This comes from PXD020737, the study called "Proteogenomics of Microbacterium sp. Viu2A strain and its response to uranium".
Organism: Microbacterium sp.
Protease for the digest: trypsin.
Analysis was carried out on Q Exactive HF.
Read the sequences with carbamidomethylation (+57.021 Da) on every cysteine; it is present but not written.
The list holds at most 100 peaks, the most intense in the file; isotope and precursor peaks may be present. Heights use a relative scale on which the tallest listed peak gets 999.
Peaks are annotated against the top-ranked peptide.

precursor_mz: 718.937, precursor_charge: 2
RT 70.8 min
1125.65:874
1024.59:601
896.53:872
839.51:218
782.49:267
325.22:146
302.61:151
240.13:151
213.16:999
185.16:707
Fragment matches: y8 at 782.49 | y9 +G at 839.51 | y10 +G at 896.53 | y12 +GA at 1024.59 | y13 +T at 1125.65 | b2 +VL at 213.16 | a2 at 185.16
Top candidate: VLVTGAGGPAGVAVIR 90%
Mods: none
Calculated monoisotopic mass: 1435.8511 Da
Share of listed intensity explained: 91%
Bonds covered: 6 of 15
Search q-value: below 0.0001